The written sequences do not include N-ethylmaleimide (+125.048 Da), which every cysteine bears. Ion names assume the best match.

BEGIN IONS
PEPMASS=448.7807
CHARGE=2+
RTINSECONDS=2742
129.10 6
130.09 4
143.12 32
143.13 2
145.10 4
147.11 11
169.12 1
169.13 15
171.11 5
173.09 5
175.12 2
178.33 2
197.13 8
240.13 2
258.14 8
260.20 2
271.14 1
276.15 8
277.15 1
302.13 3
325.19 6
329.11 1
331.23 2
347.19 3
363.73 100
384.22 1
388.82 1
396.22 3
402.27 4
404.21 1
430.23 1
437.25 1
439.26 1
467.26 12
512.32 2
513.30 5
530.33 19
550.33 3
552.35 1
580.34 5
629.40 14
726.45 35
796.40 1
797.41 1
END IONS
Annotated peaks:
- y1, 147.11
- y2, 260.20
- y3, 331.23
- y4, 402.27
- y5, 530.33
- y6, 629.40
- y7, 726.45
- y7 2+, 363.73
- b2, 171.11
- y1-H2O, 129.10
- y1-NH3, 130.09
- y5-NH3, 513.30
- a2, 143.12
- PV-CO internal, 169.13
- PV internal, 197.13
- QAA internal, 271.14
- PVQ internal, 325.19
- QAAI internal, 384.22
- PVQA internal, 396.22
- PVQAA internal, 467.26
- PVQAAI internal, 580.34
Leading candidate: GLPVQAAIK
Reliability: 0.99
Formula: C41H73N11O11; Backbone bonds with an ion: 7 of 8

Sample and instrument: Organisms in this study: Yarrowia lipolytica and Rhodotorula toruloides. For digestion, trypsin was used. Which fragmentation method? HCD.